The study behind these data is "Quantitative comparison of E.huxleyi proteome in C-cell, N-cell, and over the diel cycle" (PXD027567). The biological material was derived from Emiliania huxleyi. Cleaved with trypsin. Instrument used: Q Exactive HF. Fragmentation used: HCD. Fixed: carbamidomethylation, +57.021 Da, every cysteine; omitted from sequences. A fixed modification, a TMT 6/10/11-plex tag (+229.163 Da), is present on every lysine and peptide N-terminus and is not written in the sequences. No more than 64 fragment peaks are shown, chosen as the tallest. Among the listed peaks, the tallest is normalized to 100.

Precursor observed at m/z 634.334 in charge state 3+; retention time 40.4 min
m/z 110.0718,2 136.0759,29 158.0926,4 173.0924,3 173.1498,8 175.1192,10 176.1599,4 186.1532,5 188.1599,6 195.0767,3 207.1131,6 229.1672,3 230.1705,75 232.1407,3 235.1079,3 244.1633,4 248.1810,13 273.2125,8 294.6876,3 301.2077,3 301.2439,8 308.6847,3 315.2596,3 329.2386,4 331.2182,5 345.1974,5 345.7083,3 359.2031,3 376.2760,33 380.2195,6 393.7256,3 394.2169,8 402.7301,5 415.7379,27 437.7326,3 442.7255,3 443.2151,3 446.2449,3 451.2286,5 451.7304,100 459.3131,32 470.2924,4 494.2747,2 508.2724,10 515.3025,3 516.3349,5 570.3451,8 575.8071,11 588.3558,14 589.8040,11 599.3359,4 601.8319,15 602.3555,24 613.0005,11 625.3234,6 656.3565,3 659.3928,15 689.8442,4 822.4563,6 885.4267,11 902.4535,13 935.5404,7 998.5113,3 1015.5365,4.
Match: TREGNDLYAEM[+15.9949]K - 0.99
Calculated monoisotopic mass: 1899.9766 Da; Bonds covered: 10 of 11; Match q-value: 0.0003; Species: Emiliania huxleyi; Measured neutral mass: 1899.980 Da; Order not fixed by the main ion series: G4-N5
Ion assignments:
immonium Y	136.0759
internal YA-28	207.1131
cleaved tag	230.1705
internal YA	235.1079
b2(2+)	244.1633
b3(2+)	308.6847
b1	331.2182
y1	376.2760
b5(2+)	394.2169
b6-18(2+)	442.7255
b6-17(2+)	443.2151
b6(2+)	451.7304
y2-64	459.3131
b2-17	470.2924
b7(2+)	508.2724
y3-64	588.3558
b8(2+)	589.8040
b3-17	599.3359
p-64(3+)	613.0005
b9(2+)	625.3234
b4-17	656.3565
y4-64	659.3928
b10(2+)	689.8442
y5-64	822.4563
b6-17	885.4267
b6	902.4535
y6-64	935.5404
b7-17	998.5113
b7	1015.5365